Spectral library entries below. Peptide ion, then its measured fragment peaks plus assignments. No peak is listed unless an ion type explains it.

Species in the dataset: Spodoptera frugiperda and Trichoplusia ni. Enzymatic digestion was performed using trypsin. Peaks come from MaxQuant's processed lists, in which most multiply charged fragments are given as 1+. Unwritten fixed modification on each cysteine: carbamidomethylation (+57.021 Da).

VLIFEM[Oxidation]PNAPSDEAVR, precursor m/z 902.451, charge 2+
185.165	4	a2
213.160	14	b2
233.165	2	IF-CO internal
261.159	3	IF internal
326.246	6	b3
424.155	3	FEM[Oxidation] internal
474.265	8	y4
773.381	17	y7
844.413	4	y8
958.453	2	y9
1038.490	3	y10-NH3
1055.511	100	y10
1138.548	7	y11-CH4SO
1202.541	6	y11
1267.589	8	y12-CH4SO
Match confidence: very high

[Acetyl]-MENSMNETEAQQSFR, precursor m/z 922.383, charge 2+
120.081	9	imm. F
174.059	15	b1
175.120	18	y1
226.082	11	EN-H2O internal
244.092	37	EN internal
303.103	11	b2
409.218	17	y3
486.167	51	b4-H2O
504.177	34	b4
537.278	17	y4
665.344	9	y5
736.372	86	y6
865.418	43	y7
878.292	12	b7
966.461	85	y8
1095.511	45	y9
1192.516	14	y10-NH3
1209.534	100	y10
1340.580	64	y11
1427.639	34	y12
Match confidence: very high

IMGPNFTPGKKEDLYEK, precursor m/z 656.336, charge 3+
127.087	4	GP-CO internal
129.102	3	y1-H2O
130.086	2	y1-NH3
147.113	5	y1
155.082	3	GP internal
212.103	5	PN internal
217.137	42	a2
245.132	7	b2
258.145	5	y2-H2O
269.125	5	GPN internal
276.156	6	y2
283.177	3	PGK internal
302.154	2	b3
359.170	3	PNF internal
416.194	2	GPNF internal
439.218	4	y3
460.219	2	PNFT internal
552.303	8	y4
667.333	3	y5
796.379	6	y6
924.470	7	y7
1109.584	6	y9
1188.625	3	y10-H2O
1206.639	81	y10
1289.670	2	y11-H2O
1307.686	24	y11
1436.743	2	y12-H2O
1454.757	9	y12
1568.798	15	y13
1647.834	3	y14-H2O
1665.851	34	y14
1704.855	17	y15-H2O
1722.873	100	y15
1835.901	4	y16-H2O
1853.918	28	y16
Match confidence: very high

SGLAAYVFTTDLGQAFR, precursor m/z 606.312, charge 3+
120.081	29	imm. F
136.075	11	imm. Y
145.060	5	b2
175.120	8	y1
258.146	10	b3
393.226	9	y3
400.221	6	b5
521.288	8	y4
563.282	7	b6
578.304	100	y5
662.356	10	b7
691.390	41	y6
806.424	30	y7
907.464	33	y8
1008.510	39	y9
1155.584	10	y10
Match confidence: very high